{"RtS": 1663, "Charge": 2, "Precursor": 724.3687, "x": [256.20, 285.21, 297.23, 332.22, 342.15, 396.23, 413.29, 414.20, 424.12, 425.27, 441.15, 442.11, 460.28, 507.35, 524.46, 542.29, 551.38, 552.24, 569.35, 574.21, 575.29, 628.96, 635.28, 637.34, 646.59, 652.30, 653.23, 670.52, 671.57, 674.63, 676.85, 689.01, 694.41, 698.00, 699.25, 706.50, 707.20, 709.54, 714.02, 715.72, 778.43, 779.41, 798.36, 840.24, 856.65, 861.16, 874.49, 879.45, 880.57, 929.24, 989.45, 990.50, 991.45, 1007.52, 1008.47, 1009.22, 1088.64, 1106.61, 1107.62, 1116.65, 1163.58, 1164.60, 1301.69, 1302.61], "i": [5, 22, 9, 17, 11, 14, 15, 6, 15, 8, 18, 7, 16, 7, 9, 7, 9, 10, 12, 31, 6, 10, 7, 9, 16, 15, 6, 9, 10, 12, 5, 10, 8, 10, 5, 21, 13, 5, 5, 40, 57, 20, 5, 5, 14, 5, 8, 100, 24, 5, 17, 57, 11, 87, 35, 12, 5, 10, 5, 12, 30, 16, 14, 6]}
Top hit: VGQGVQTGFNQGQK
Posterior probability: 99%
Calculated mass: 1446.7215 Da; Precursor error: +0.9 ppm; Share of listed intensity explained: 76%; Cleavages seen: 10 of 13; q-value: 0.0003; Protein's organism: Mus musculus; Neutral mass: 1446.723 Da; Order not shown by the fragments: V1-G2, G8-F9, G12-Q13
Ions assigned: y8 (879.45), y9 (1007.52), y9-NH3 (990.50), y7 (778.43), prec-H2O++ (715.72), y9 isotope (1008.47), y5 (574.21), y11 (1163.58), y8 isotope (880.57), b3 (285.21), y7 isotope (779.41), b5 (441.15), y3 (332.22), y9-H2O (989.45), y12++ (646.59), y4 (460.28), y11 isotope (1164.60), b5-NH3 (424.12), b7-H2O (652.30), a5 (413.29), b13 (1301.69), b11 (1116.65), b6 (569.35), b4 (342.15), y9-NH3 isotope (991.45), y10 (1106.61), b6-NH3 (552.24), b7 (670.52), b6-H2O (551.38), b9 (874.49), b5 isotope (442.11), b13 isotope (1302.61), y5 isotope (575.29), b7-H2O isotope (653.23), y10 isotope (1107.62)

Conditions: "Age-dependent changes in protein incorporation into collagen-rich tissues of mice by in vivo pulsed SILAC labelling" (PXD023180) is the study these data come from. The biological source of the sample is Mus musculus. Cleavage enzyme: trypsin. Which fragmentation method? CID. Fragment m/z values are accurate only to about 0.5.